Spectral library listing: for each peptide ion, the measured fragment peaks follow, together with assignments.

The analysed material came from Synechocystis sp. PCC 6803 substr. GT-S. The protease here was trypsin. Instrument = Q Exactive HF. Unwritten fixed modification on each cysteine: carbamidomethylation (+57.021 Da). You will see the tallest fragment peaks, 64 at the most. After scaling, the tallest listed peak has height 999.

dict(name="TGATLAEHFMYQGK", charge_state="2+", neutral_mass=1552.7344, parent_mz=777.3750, mz=[171.113, 175.119, 183.112, 204.134, 217.081, 228.134, 230.113, 232.139, 243.132, 271.175, 299.171, 313.150, 330.164, 331.159, 353.217, 370.243, 398.239, 426.234, 441.197, 459.208, 477.747, 495.256, 544.296, 554.280, 572.294, 612.295, 626.298, 641.312, 659.324, 662.821, 663.353, 698.337, 710.870, 768.375, 768.755, 769.085, 769.416, 773.364, 774.406, 774.888, 775.391, 781.376, 819.942, 847.951, 848.453, 905.468, 910.423, 928.445, 953.968, 954.487, 954.971, 962.978, 1012.524, 1013.013, 1039.468, 1048.033, 1059.488, 1110.507, 1222.558, 1223.583, 1238.658, 1309.695, 1350.620, 1437.741], I=[169, 131, 100, 176, 69, 654, 68, 86, 71, 120, 661, 109, 136, 89, 78, 131, 179, 97, 160, 190, 107, 110, 101, 87, 178, 97, 105, 114, 82, 190, 116, 113, 93, 251, 117, 69, 101, 164, 177, 203, 538, 120, 75, 193, 326, 367, 275, 117, 89, 999, 105, 726, 205, 421, 240, 202, 125, 422, 155, 121, 121, 116, 184, 96], assignment=["", "", "", "y2", "", "", "b3", "", "", "", "", "b4-H2O", "", "b4", "", "", "", "b5-H2O", "", "", "", "y4", "", "", "", "y10++", "y5", "", "", "y11++", "", "y12++", "", "prec-H2O++", "", "", "", "y6", "", "", "", "b8", "", "", "", "", "y7", "b9", "", "", "", "", "", "", "y8", "", "b10", "y9", "b11", "y10", "", "", "b12", ""])
Probability: 0.99

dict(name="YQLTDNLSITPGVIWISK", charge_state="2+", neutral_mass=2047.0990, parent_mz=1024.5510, mz=[175.119, 181.097, 233.165, 234.145, 261.160, 275.102, 292.129, 340.160, 347.228, 367.234, 405.214, 500.283, 506.262, 533.308, 545.272, 553.311, 563.283, 575.331, 621.289, 646.390, 666.398, 718.306, 722.397, 743.909, 767.449, 784.460, 793.433, 831.396, 843.457, 848.413, 899.536, 906.519, 913.499, 917.442, 918.429, 924.992, 1000.582, 1016.052, 1017.038, 1026.582, 1027.603, 1031.514, 1058.562, 1113.668, 1114.691, 1149.577, 1189.652, 1200.698, 1233.678, 1276.684, 1313.790, 1314.789, 1346.758, 1427.841, 1428.826, 1486.816, 1542.861, 1543.864, 1643.900, 1687.890, 1756.988, 1757.967, 1788.939, 1789.931], I=[159, 175, 144, 258, 130, 109, 999, 126, 183, 90, 282, 721, 84, 503, 161, 85, 105, 546, 114, 250, 103, 162, 304, 226, 89, 208, 211, 164, 282, 177, 891, 314, 299, 83, 106, 84, 773, 139, 115, 350, 155, 94, 83, 305, 179, 85, 225, 880, 420, 298, 171, 178, 172, 168, 126, 764, 172, 223, 279, 106, 139, 140, 83, 101], assignment=["", "", "", "y2", "", "b2-NH3", "b2", "", "y3", "internal PGVI", "b3", "internal IWIS", "b4", "y4", "", "internal PGVIW", "", "", "b5", "y5", "internal PGVIWI", "b6-NH3", "", "", "", "", "", "b7-NH3", "", "b7", "y8", "", "", "b8-H2O", "b8-NH3", "", "y9", "prec-NH3++", "", "", "", "b9-NH3", "", "y10", "", "b10", "", "y11", "", "", "y12", "y12 13C", "", "", "", "", "y14", "y14 13C", "y15", "", "y16", "", "", ""])
Probability: 0.90

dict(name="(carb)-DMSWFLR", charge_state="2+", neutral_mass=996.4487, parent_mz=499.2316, mz=[70.065, 72.081, 74.060, 84.081, 86.097, 88.039, 92.017, 104.053, 120.081, 131.045, 136.076, 147.059, 159.040, 159.091, 164.070, 175.053, 175.119, 178.053, 191.085, 207.112, 210.024, 219.080, 288.203, 290.080, 293.112, 294.096, 301.118, 303.133, 319.130, 349.163, 359.101, 410.719, 428.547, 428.884, 435.271, 438.160, 438.656, 439.184, 446.672, 447.667, 448.188, 452.172, 455.184, 459.168, 459.667, 460.682, 461.177, 462.248, 467.676, 468.174, 469.691, 476.687, 477.189, 481.682, 482.189, 489.700, 490.187, 548.276, 621.350, 680.323, 696.354, 708.384, 710.380, 839.412], I=[229, 75, 160, 81, 345, 139, 69, 999, 213, 195, 352, 60, 194, 63, 148, 77, 496, 74, 165, 225, 70, 291, 196, 139, 200, 143, 86, 282, 71, 133, 64, 59, 69, 63, 379, 162, 195, 76, 443, 155, 363, 195, 168, 78, 159, 180, 229, 63, 240, 482, 509, 527, 651, 58, 252, 60, 64, 59, 570, 141, 65, 836, 67, 201], assignment=["", "", "", "", "imm. L/I", "imm. D", "", "imm. M", "imm. F", "a1", "", "", "b1", "imm. W", "", "", "y1", "", "", "", "", "", "y2", "b2", "", "", "", "", "", "", "b3-H2O", "", "", "", "y3", "", "", "", "", "", "", "", "", "", "", "", "", "", "", "", "", "", "", "", "", "", "", "", "y4", "", "", "y5", "", ""])
Probability: 0.85

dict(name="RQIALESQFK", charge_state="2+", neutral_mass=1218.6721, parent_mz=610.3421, mz=[86.097, 101.071, 102.055, 120.081, 129.102, 130.086, 136.076, 147.113, 157.108, 167.055, 173.056, 175.119, 178.053, 185.165, 187.108, 187.144, 210.026, 215.103, 215.139, 216.098, 239.094, 276.171, 294.181, 299.061, 299.140, 330.130, 355.069, 356.212, 357.069, 373.081, 401.213, 405.213, 418.994, 465.198, 469.288, 502.262, 509.270, 579.329, 582.370, 593.330, 601.333, 601.832, 612.397, 612.909, 617.286, 696.315, 711.414, 718.388, 730.372, 780.424, 798.445, 799.458, 815.479, 834.011, 893.432, 898.508, 926.507, 1008.458, 1045.580, 1046.568, 1073.574, 1075.556, 1123.475, 1124.495], I=[292, 120, 97, 463, 379, 234, 118, 459, 132, 47, 117, 88, 118, 90, 130, 95, 174, 135, 49, 88, 247, 94, 508, 228, 51, 248, 999, 96, 117, 105, 53, 44, 50, 147, 88, 247, 207, 95, 148, 96, 124, 422, 177, 72, 427, 50, 385, 86, 251, 44, 133, 45, 91, 49, 105, 116, 612, 198, 154, 116, 292, 52, 107, 44], assignment=["imm. L/I", "imm. Q", "imm. E", "imm. F", "y1-H2O", "y1-NH3", "", "y1", "", "", "", "", "", "", "", "", "", "", "", "internal SQ", "", "y2-H2O", "y2", "", "", "", "", "b6++", "", "", "", "y3-NH3", "", "", "b4", "", "y4", "", "b5", "", "prec-H2O++", "prec-NH3++", "", "", "", "", "b6", "", "", "", "b7", "", "", "", "", "a8", "b8", "", "a9", "", "b9", "", "", ""])
Probability: 0.99